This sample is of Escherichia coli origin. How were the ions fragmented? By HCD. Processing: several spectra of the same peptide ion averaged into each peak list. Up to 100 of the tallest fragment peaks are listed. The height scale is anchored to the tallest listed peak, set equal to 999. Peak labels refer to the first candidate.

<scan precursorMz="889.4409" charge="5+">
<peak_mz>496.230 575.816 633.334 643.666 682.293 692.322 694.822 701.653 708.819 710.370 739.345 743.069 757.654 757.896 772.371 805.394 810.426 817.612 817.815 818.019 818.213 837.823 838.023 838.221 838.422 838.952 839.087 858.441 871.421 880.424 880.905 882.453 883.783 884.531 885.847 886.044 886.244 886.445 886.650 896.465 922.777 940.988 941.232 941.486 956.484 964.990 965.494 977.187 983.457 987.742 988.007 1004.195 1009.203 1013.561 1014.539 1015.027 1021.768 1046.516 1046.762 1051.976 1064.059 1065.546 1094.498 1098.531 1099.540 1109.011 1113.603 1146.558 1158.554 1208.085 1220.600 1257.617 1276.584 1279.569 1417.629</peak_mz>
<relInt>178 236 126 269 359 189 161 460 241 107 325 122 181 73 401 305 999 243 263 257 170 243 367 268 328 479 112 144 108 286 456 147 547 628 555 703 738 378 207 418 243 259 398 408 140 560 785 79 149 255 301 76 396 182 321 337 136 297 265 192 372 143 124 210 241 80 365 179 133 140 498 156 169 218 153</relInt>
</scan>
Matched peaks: [(884.531, "y7+"), (1013.561, "y8+"), (575.816, "y9++"), (633.334, "y10++"), (965.494, "y16++"), (1015.027, "y17++"), (743.069, "y19+++"), (977.187, "y25+++"), (817.815, "y36^5"), (838.023, "y37^5"), (496.230, "b4+"), (682.293, "b6+"), (1094.498, "b10+"), (1417.629, "b13+"), (1109.011, "b20++"), (1158.554, "b21++"), (1208.085, "b22++"), (1257.617, "b23++"), (922.777, "b25+++"), (1098.531, "b30+++"), (956.484, "y16-H2O++"), (885.847, "p-H2O^5"), (886.044, "p-NH3^5"), (818.019, "y36^5 isotope"), (818.213, "y36^5 2nd isotope"), (838.221, "y37^5 isotope"), (838.422, "y37^5 2nd isotope"), (886.244, "p-NH3^5 isotope"), (886.445, "p-NH3^5 2nd isotope"), (886.650, "p-NH3^5 3rd isotope")]
First choice: WATHGEPSEVN(deam)AHPHVSEHIVVVHN(deam)GIIEN(deam)HEPLREELK
Estimated confidence: 90%
Alternative assignments: -
PTMs: deamidation on N11, deamidation on N25 and deamidation on N30 | Monoisotopic mass: 4442.1680 Da | Explained intensity: 40% | Bonds covered: 16 of 38 | Protein match: Glutamine--fructose-6-phosphate aminotransferase [isomerizing] (glmS, P17169) | Protein positions: 75-113 | Organism: Escherichia coli | Residues the ladder does not order: W1-A2, G5-E6, P7-V10, N11-H13, H15-I20, H24-N25, G26-E29, P33-K39